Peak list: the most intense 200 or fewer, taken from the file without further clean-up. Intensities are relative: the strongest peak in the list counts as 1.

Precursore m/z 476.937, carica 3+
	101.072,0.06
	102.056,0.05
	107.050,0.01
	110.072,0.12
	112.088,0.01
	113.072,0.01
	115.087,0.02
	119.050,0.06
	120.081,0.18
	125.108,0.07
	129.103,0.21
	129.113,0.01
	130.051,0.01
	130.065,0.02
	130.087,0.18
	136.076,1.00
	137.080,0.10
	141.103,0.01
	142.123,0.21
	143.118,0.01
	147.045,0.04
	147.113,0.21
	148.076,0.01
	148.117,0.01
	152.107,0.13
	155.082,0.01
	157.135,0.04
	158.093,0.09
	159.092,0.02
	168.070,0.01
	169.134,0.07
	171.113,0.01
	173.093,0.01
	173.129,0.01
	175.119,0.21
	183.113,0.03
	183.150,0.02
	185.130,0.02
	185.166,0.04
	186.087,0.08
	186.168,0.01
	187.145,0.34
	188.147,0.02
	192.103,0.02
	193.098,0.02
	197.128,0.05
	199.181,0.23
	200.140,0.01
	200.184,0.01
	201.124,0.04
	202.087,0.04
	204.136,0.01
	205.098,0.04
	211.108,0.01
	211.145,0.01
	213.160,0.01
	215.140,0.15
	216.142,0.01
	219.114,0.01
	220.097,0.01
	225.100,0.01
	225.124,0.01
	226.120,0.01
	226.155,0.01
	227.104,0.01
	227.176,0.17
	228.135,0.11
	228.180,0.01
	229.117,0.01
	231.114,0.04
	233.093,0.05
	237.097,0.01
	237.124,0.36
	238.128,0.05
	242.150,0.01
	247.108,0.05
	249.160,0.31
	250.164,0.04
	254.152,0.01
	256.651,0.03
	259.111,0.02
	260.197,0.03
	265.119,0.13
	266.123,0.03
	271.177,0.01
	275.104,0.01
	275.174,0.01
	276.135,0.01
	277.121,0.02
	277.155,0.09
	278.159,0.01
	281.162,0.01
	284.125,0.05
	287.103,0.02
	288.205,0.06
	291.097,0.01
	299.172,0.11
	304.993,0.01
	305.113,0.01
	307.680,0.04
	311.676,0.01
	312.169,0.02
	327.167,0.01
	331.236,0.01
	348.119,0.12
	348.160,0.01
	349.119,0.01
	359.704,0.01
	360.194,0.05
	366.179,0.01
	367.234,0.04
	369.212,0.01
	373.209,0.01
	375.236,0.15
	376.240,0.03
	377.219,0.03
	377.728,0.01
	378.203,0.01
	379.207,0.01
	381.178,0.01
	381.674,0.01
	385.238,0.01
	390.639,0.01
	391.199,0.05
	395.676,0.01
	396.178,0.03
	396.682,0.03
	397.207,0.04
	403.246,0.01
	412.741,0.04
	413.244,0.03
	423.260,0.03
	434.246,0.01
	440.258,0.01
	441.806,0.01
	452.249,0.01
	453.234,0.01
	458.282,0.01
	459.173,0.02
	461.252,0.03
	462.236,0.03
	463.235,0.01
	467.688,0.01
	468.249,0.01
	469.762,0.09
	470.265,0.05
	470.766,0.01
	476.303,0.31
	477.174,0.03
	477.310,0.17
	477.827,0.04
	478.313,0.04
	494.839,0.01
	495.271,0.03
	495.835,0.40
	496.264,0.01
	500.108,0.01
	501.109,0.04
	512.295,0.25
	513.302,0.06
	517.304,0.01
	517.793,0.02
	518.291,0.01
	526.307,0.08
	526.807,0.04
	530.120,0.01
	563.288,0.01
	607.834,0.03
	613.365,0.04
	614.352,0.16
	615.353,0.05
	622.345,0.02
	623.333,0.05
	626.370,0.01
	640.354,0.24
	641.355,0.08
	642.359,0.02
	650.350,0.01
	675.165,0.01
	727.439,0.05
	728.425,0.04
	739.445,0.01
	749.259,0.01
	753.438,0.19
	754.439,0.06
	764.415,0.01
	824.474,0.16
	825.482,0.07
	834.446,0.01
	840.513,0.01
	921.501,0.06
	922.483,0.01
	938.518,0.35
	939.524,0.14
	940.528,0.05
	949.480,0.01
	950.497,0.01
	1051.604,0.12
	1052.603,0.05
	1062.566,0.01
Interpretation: LTYLNALQHSIR
ID confidence: very high
PTMs: none
Formula: C64H105N19O18
Monoisotopic mass: 1427.7885 Da
Protein match: Solute carrier family 12 member 2 (SLC12A2, P55011)
Location: 765-776
Neutral mass: 1427.789 Da
Order taken from the database: L1-T2
Identified fragments:
- 101.07: imm. Q
- 110.07: imm. H
- 112.09: imm. R-NH3
- 129.11: imm. R
- 136.08: imm. Y
- 137.08: imm. Y 13C
- 157.14: internal-AL-CO
- 158.09: y1-NH3
- 173.13: internal-SI-CO
- 175.12: y1
- 183.11: internal-SI-H2O
- 185.13: internal-AL
- 186.09: internal-NA
- 187.15: a2
- 188.15: a2 13C
- 197.13: b2-H2O
- 200.14: internal-LN-CO
- 201.12: internal-SI
- 215.14: b2
- 216.14: b2 13C
- 225.10: internal-HS
- 228.14: internal-LN
- 237.12: internal-TY-CO
- 238.13: internal-TY-CO 13C
- 242.15: internal-LQ
- 247.11: internal-TY-H2O
- 249.16: internal-YL-CO
- 250.16: internal-YL-CO 13C
- 256.65: y4 2+
- 265.12: internal-TY
- 266.12: internal-QH
- 271.18: y2-NH3
- 277.16: internal-YL
- 278.16: internal-YL 13C
- 288.21: y2
- 299.17: internal-LNA
- 311.68: y5-H2O 2+
- 312.17: y5-NH3 2+
- 360.19: b3-H2O
- 375.24: y3
- 376.24: y3 13C
- 377.22: y6 2+
- 378.20: b3
- 379.21: internal-LQH
- 391.20: internal-YLN
- 412.74: y7 2+
- 413.24: y7 2+ 13C
- 461.25: y8-NH3 2+
- 462.24: internal-YLNA
- 463.24: internal-YLNA 13C
- 469.76: y8 2+
- 470.27: y8 2+ 13C
- 470.77: y8 2+ 13C2
- 495.27: y4-NH3
- 512.30: y4
- 513.30: y4 13C
- 517.30: y9-H2O 2+
- 517.79: y9-NH3 2+
- 518.29: y9-NH3 2+ 13C
- 526.31: y9 2+
- 526.81: y9 2+ 13C
- 607.83: y10 2+
- 622.35: y5-H2O
- 623.33: y5-NH3
- 640.35: y5
- 641.36: y5 13C
- 642.36: y5 13C2
- 753.44: y6
- 754.44: y6 13C
- 824.47: y7
- 825.48: y7 13C
- 938.52: y8
- 939.52: y8 13C
- 940.53: y8 13C2
- 1051.60: y9
- 1052.60: y9 13C

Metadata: Sample organism: Homo sapiens. Experimental condition: material: colon tissue; method: LC-MS/MS, Q Exactive HF. Note that fragmentation was by HCD.